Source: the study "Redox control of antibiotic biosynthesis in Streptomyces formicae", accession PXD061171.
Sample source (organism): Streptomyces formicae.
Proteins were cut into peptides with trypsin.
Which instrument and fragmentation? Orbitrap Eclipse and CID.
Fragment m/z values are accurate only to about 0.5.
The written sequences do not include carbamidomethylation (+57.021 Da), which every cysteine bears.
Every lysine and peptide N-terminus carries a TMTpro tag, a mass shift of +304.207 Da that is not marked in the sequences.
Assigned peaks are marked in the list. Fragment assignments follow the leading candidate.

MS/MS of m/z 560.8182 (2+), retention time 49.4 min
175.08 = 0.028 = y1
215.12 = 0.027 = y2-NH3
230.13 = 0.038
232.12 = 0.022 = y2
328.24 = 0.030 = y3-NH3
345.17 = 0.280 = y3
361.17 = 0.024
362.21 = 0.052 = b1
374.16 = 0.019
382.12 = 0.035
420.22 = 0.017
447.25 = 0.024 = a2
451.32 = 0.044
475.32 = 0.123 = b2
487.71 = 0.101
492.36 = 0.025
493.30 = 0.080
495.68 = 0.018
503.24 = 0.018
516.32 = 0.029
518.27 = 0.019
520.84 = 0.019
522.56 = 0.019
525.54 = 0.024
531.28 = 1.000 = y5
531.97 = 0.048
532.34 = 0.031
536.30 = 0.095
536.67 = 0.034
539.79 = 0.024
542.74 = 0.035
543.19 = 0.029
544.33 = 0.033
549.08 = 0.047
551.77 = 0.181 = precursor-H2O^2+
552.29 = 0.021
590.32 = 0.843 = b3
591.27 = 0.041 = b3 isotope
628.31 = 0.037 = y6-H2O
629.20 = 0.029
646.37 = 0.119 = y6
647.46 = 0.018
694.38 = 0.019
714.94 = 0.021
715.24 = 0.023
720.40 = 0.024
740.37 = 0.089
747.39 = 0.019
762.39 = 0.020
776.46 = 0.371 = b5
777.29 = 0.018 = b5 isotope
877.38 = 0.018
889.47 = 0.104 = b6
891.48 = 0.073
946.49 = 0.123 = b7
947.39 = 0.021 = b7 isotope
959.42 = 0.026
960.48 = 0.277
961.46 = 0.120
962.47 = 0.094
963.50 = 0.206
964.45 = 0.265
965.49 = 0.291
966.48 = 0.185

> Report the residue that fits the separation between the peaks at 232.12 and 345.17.
The residue mass of leucine or isoleucine (L/I) is 113.08, which matches the gap of 113.05.

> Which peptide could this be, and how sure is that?
  GLDGELGR (confident, 99%)

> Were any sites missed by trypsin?
The peptide contains none.